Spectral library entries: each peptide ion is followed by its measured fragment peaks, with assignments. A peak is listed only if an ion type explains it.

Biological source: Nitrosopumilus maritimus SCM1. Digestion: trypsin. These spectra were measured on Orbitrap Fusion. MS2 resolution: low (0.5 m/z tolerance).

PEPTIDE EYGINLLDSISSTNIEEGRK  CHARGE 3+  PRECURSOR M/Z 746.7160
265.1 <64> [a2]
275.1 <38> [b2-18]
285.2 <17> [y2-18]
293.2 <9> [b2]
332.2 <8> [b3-18]
343.2 <23> [y3-17]
350.1 <19> [b3]
360.3 <11> [y3]
445.2 <17> [b4-18]
489.3 <22> [y4]
490.3 <7> [y4 isotope]
559.3 <12> [b5-18]
560.9 <19> [y10(2+)]
617.8 <10> [y11(2+)]
618.3 <27> [y5]
619.3 <8> [y5 isotope]
660.8 <28> [y12(2+)]
672.4 <31> [b6-18]
673.5 <13> [b6-18 isotope]
709.3 <8> [y13-18(2+)]
718.9 <53> [y13(2+)]
731.4 <10> [y6]
774.9 <69> [y14(2+)]
831.5 <26> [y15(2+)]
845.4 <14> [y7]
888.5 <100> [y16(2+)]
946.5 <14> [y8]
973.6 <34> [y18(2+)]
1033.6 <28> [y9]
1034.5 <20> [y9 isotope]
1120.6 <82> [y10]
1121.6 <43> [y10 isotope]
1233.7 <14> [y11]
1320.7 <16> [y12]
1321.8 <11> [y12 isotope]
1435.8 <31> [y13]
1436.8 <14> [y13 isotope]
1548.8 <7> [y14]
Confidence: 99%

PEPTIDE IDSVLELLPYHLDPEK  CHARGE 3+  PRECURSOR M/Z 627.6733
147.2 <22> [y1]
201.2 <33> [a2]
229.2 <33> [b2]
298.2 <23> [b3-18]
316.2 <14> [b3]
373.3 <50> [y3]
397.2 <11> [b4-18]
415.3 <12> [b4]
499.9 <24> [y8(2+)]
556.3 <16> [y9(2+)]
601.3 <12> [y5]
657.4 <14> [b6]
677.4 <23> [y11(2+)]
734.0 <14> [y12(2+)]
738.4 <15> [y6]
998.6 <100> [y8]
999.5 <58> [y8 isotope]
1111.6 <22> [y9]
1112.6 <15> [y9 isotope]
1224.7 <15> [y10]
1225.7 <13> [y10 isotope]
Confidence: 98%

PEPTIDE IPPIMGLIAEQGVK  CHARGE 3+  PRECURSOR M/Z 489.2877
129.1 <10> [y1-18]
147.1 <9> [y1]
183.2 <15> [a2]
211.2 <10> [b2]
246.3 <3> [y2]
285.2 <3> [y3-18]
303.3 <9> [y3]
308.2 <14> [b3]
372.8 <4> [y7(2+)]
413.3 <4> [y4-18]
414.3 <8> [y4-17]
421.3 <5> [b4]
431.3 <14> [y4]
432.3 <4> [y4 isotope]
542.3 <6> [y5-18]
552.4 <3> [b5]
560.4 <21> [y5]
561.4 <8> [y5 isotope]
581.4 <17> [a6]
609.4 <57> [b6]
610.4 <20> [b6 isotope]
613.4 <3> [y6-18]
614.4 <3> [y6-17]
631.4 <100> [y6]
632.4 <39> [y6 isotope]
694.5 <15> [a7]
722.5 <57> [b7]
744.5 <22> [y7]
745.5 <8> [y7 isotope]
835.6 <6> [b8]
836.6 <2> [b8 isotope]
914.6 <3> [y9]
1045.6 <6> [y10]
1046.6 <3> [y10 isotope]
Confidence: 99%